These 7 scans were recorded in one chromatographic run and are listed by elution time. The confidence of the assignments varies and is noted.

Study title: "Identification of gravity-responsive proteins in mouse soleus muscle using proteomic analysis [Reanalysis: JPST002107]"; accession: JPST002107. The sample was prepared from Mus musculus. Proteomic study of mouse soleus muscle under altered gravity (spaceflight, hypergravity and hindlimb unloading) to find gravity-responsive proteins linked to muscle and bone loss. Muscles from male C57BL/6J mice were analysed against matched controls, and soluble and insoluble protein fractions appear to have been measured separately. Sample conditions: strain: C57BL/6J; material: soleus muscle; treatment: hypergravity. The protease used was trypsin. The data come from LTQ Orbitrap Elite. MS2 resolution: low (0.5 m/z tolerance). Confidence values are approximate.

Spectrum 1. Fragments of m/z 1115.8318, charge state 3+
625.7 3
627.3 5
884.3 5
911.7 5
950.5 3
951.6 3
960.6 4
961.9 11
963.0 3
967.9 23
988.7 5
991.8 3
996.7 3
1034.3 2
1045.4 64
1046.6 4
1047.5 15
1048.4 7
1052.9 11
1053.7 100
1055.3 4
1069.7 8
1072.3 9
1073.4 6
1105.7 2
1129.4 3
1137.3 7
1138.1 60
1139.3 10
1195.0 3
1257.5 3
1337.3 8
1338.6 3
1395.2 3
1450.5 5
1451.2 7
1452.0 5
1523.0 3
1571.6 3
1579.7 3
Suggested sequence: GMP[Oxidation]GSP[Oxidation]GGP[Oxidation]GNDGKPGP[Oxidation]P[Oxidation]GSQGESGRP[Oxidation]GPPGP[Oxidation]SGPR
Posterior probability: 25%
Other contenders: GM[Oxidation]P[Oxidation]GSPGGP[Oxidation]GNDGKPGP[Oxidation]P[Oxidation]GSQGESGRP[Oxidation]GPP[Oxidation]GPSGPR, probability 5%
The fragments leave the site open.
Precursor neutral mass: 3344.474 Da
Interpreted peaks (first sequence):
- 1045.4: y22²⁺
- 967.9: y20²⁺ or y31³⁺
- 1047.5: y34-H2O³⁺ or y34-NH3³⁺
- 961.9: y31-NH3³⁺ or y31-H2O³⁺
- 1072.3: b12
- 1073.4: b12 13C
- 911.7: y19²⁺
- 1055.3: b12-NH3
- 1195.0: y25²⁺
- 1257.5: b14
- 1523.0: y33²⁺
- 950.5: y10
- 1129.4: b13

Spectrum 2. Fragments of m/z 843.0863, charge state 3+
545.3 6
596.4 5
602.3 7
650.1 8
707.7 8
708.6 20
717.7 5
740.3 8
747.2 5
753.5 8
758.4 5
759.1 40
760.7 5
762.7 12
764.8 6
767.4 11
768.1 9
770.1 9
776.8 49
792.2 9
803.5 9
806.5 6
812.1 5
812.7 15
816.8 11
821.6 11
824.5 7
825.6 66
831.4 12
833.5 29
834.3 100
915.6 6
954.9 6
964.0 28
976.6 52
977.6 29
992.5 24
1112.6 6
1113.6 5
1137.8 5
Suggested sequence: GPVGPHGPP[Oxidation]GKDGTSGHP[Oxidation]GPIGPP[Oxidation]GPR
Posterior probability: 35%
Precursor neutral mass: 2526.237 Da
Interpreted peaks:
- 976.6: y10
- 776.8: b17²⁺
- 759.1: y24³⁺
- 977.6: y10 13C
- 964.0: y20²⁺
- 708.6: y15²⁺
- 767.4: b17-H2O²⁺
- 602.3: b7
- 1112.6: b12
- 545.3: b6
- 806.5: y8
- 1137.8: y24²⁺
- 596.4: y6

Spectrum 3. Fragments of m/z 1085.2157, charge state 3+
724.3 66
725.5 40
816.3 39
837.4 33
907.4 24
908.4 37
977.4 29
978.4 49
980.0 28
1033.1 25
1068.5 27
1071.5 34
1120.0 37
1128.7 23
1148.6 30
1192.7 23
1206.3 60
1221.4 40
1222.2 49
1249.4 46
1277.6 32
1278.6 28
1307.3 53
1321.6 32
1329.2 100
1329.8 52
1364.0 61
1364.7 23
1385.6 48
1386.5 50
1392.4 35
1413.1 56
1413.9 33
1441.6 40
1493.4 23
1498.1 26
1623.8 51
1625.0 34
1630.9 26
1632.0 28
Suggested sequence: [Carbamidomethyl]-TTGIVLDSGDGVTHNVPIYEGYALPHAIMR
Posterior probability: 15%
Other contenders: TTGIVLDSGD[Carbamidomethyl]GVTHNVPIYEGYALPHAIMR, probability 10%; TTGIVLD[Carbamidomethyl]SGDGVTHNVPIYEGYALPHAIMR, probability 5%
The fragments leave the site open.
Precursor neutral mass: 3252.625 Da
Interpreted peaks (first sequence):
- 724.3: y6
- 1413.1: y26²⁺
- 1623.8: b16
- 1249.4: y23²⁺
- 725.5: y6 13C
- 1120.0: y20²⁺
- 908.4: y8
- 1071.5: y9
- 837.4: y7
- 980.0: y27³⁺
- 1632.0: y14 13C
- 1630.9: y14
- 1498.1: y28²⁺
- 1128.7: y10

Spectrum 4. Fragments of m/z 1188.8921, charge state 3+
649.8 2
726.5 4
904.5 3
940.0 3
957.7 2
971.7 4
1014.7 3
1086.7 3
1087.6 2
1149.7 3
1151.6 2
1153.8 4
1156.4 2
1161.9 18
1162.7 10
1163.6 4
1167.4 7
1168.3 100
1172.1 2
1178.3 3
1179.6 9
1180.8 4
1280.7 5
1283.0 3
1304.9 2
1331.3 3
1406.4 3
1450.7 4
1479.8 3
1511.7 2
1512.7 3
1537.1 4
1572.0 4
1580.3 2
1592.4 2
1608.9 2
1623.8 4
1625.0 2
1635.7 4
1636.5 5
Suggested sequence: FRC[Carbamidomethyl]PETLFQPSFIGM[Oxidation]ESAGIH[Carbamidomethyl]ETTYNSIMK
Posterior probability: 25%
Other contenders: FRC[Carbamidomethyl]PETLFQPSFIGM[Oxidation]ESAGIHE[Carbamidomethyl]TTYNSIMK, probability 5%
The fragments leave the site open.
Precursor neutral mass: 3563.654 Da
Interpreted peaks (first sequence):
- 1179.6: b9
- 1280.7: y10
- 1623.8: b13
- 1450.7: y12
- 971.7: y17²⁺
- 1331.3: y23²⁺
- 904.5: b7
- 1151.6: a9
- 1625.0: b13 13C
- 1304.9: b22²⁺
- 1608.9: y14

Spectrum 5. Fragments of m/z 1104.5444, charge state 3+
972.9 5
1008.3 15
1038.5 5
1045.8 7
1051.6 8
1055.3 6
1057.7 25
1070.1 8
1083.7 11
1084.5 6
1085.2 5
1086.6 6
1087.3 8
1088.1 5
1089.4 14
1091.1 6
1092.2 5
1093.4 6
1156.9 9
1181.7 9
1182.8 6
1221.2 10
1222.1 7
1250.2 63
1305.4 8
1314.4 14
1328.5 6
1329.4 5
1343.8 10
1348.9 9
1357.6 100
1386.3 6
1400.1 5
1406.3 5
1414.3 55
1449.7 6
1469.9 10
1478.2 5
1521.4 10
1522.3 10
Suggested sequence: AAQSQLSQGDLVVAIDGVNTDTMTH[Carbamidomethyl]LEAQNK
Posterior probability: 10%
Other contenders: AAQSQLSQGDLVVAIDGVNTDTM[Carbamidomethyl]THLEAQNK, probability 5%; AAQSQLSQGDLVVAID[Carbamidomethyl]GVNTDTMTHLEAQNK, probability 5%; AAQSQLSQGDLVVAIDGVNTD[Carbamidomethyl]TMTHLEAQNK, probability 5%
The fragments leave the site open.
Precursor neutral mass: 3310.611 Da
Interpreted peaks (first sequence):
- 1357.6: y25²⁺
- 1057.7: y19²⁺
- 1008.3: y18²⁺
- 1083.7: b22-H2O²⁺
- 1221.2: y22²⁺
- 1521.4: y28²⁺
- 1181.7: b12-NH3
- 1182.8: b12-NH3 13C

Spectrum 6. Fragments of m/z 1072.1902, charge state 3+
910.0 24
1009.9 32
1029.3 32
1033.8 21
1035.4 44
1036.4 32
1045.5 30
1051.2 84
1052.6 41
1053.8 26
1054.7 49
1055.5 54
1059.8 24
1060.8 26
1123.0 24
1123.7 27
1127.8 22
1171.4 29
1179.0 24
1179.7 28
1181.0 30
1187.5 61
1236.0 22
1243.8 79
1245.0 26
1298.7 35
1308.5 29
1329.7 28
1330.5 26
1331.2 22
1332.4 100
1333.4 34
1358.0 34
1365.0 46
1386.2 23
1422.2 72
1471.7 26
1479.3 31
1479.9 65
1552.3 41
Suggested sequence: EKNDLQLQVQAEAEGLADAEERC[Carbamidomethyl]DQ[Deamidated]LIK
Posterior probability: 25%
Other contenders: EKNDLQLQ[Deamidated]VQAEAEGLADAEERC[Carbamidomethyl]DQLIK, probability 5%
The fragments leave the site open.
Precursor neutral mass: 3213.549 Da
Interpreted peaks (first sequence):
- 1187.5: y21²⁺
- 1365.0: y24²⁺
- 1029.3: y27³⁺
- 1009.9: y18²⁺
- 1479.3: y26²⁺
- 1308.5: y23²⁺
- 1179.7: b10-NH3
- 1123.7: y20²⁺
- 910.0: y16²⁺

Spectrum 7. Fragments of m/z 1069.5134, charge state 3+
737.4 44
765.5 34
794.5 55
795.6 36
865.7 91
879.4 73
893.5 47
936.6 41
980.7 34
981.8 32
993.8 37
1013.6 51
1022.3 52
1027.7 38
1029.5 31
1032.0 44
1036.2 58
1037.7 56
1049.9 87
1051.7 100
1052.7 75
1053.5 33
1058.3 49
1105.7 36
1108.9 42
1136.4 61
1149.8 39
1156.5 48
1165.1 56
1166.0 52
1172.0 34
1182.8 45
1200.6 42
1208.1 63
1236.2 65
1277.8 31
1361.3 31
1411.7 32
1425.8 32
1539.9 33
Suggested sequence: none found
Precursor neutral mass: 3205.518 Da